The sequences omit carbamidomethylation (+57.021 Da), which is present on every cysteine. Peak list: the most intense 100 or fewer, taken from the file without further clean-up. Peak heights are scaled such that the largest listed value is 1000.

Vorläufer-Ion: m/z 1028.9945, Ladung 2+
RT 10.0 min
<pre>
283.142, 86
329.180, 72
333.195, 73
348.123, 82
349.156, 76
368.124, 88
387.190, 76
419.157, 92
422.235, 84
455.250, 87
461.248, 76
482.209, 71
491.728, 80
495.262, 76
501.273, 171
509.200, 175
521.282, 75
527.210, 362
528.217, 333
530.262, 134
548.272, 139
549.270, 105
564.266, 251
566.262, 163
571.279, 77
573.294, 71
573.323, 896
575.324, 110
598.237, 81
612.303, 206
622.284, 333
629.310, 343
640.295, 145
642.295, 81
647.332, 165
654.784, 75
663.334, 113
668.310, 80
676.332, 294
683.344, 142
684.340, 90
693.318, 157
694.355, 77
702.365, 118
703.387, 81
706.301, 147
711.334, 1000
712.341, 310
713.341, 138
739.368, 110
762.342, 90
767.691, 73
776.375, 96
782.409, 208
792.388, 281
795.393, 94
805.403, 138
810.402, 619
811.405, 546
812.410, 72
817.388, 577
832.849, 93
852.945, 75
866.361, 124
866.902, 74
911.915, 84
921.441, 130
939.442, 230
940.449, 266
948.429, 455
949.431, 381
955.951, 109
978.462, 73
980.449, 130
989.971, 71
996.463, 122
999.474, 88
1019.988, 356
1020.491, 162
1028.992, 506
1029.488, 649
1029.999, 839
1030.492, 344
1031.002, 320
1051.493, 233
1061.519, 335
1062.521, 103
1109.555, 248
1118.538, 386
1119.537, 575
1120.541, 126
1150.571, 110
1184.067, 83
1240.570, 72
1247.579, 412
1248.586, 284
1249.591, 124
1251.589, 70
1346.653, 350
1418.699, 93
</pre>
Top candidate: FYSELAVEGLMDEPSLEK, very high
PTMs: none
Calculated monoisotopic mass: 2055.9711 Da
Error: +1.6 ppm
Intensity explained: 63%
Bonds covered: 10 of 17
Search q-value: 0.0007
From protein: Extracellular solute-binding protein family 1 (Cthe_1020, A3DE73)
Species: Acetivibrio thermocellus
Precursor neutral mass: 2055.974 Da
Fragment annotation: 573.323 y(5), 702.365 y(6), 817.388 y(7), 948.429 y(8), 1061.519 y(9), 1118.538 y(10), 1247.579 y(11), 1346.653 y(12), 527.210 b(4), 640.295 b(5), 711.334 b(6), 810.402 b(7), 939.442 b(8), 996.463 b(9), 1109.555 b(10), 509.200 b(4)-H2O, 622.284 b(5)-H2O, 693.318 b(6)-H2O, 792.388 b(7)-H2O, 921.441 b(8)-H2O, 978.462 b(9)-H2O, 283.142 a(2), 612.303 a(5), 782.409 a(7), 1019.988 p-H2O++, 1028.992 p++, 712.341 b(6) isotope, 713.341 b(6) 2nd isotope, 811.405 b(7) isotope, 812.410 b(7) 2nd isotope, 940.449 b(8) isotope, 949.431 y(8) isotope, 1020.491 p-H2O++ isotope, 1029.488 p++ isotope, 1029.999 p++ 2nd isotope, 1030.492 p++ 3rd isotope, 1062.521 y(9) isotope, 1248.586 y(11) isotope, 1249.591 y(11) 2nd isotope

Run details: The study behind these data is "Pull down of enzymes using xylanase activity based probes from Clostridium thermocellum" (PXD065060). The material is from Acetivibrio thermocellus DSM 2360. Sample conditions: strain: DSM 2360; material: secretome; medium: MTC medium with cellobiose. Proteolysis: trypsin. Tandem mass spectra were obtained on timsTOF HT.